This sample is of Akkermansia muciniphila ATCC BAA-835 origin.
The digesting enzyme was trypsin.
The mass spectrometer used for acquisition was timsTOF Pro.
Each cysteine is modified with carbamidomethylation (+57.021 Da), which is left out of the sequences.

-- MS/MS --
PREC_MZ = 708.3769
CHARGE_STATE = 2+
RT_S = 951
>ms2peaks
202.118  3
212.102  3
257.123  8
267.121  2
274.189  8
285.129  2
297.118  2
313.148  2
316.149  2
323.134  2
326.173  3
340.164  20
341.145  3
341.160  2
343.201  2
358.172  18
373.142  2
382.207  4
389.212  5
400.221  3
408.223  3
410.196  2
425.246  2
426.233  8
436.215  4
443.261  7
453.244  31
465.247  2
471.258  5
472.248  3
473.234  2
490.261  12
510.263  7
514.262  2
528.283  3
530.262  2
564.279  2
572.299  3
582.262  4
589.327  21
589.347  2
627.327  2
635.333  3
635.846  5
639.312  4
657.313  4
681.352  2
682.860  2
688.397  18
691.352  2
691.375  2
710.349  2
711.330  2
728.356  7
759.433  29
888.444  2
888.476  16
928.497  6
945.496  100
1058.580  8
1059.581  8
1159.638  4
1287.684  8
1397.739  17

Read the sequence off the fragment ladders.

The precursor has m/z 708.3769 and charge 2+, which gives a neutral mass of 1414.739 Da.

y series, reading in from the C-terminus, initial value water plus a proton (19.018):
y2 274.189: +255.171 = tentatively R + V, order unknown
y3 389.212: +115.023 = D
y4 490.261: +101.049 = T
y5 589.327: +99.066 = V
y6 688.397: +99.070 = V
y7 759.433: +71.036 = A
y8 888.476: +129.043 = E
y9 945.496: +57.020 = G
y10 1058.580: +113.084 = L/I
y11 1159.638: +101.058 = T
y12 1287.684: +128.046 = Q
Gap between the last y ion and the whole peptide (MH+): 128.06 = tentatively Q, or A + G, order unknown

With a proton (1.007) as the starting point, the b ladder from the N-terminus reads:
b 257.123: +256.116 = possibly Q + Q
b 358.172: +101.049 = T
b 471.258: +113.086 = L/I
b 528.283: +57.025 = G
b 657.313: +129.030 = E
b 728.356: +71.043 = A

The steps fix [gap 128.06]QTLGEAVVTD[gap 255.171], where a mass stands for residues that they leave open. Leu and Ile weigh the same, so both are written L.

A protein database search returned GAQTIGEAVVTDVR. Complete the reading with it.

Gap 128.06 -> GA (128.059)
Gap 255.171 -> VR (255.170)
The peptide's calculated mass is 1414.742 Da.

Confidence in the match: 99%
Identified fragments: 257.123 is b3; 274.189 is y2; 316.149 is int. VTD; 340.164 is b4-H2O; 341.145 is b4-NH3; 358.172 is b4; 389.212 is y3; 400.221 is int. QTIG; 443.261 is a5; 453.244 is b5-H2O; 471.258 is b5; 472.248 is y4-H2O; 473.234 is y4-NH3; 490.261 is y4; 510.263 is b6-H2O; 528.283 is b6; 572.299 is y5-NH3; 589.327 is y5; 635.333 is y12-H2O^2+; 639.312 is b7-H2O; 657.313 is b7; 688.397 is y6; 710.349 is b8-H2O; 711.330 is b8-NH3; 728.356 is b8; 759.433 is y7; 888.476 is y8; 945.496 is y9; 1058.580 is y10; 1059.581 is y10 isotope; 1159.638 is y11; 1287.684 is y12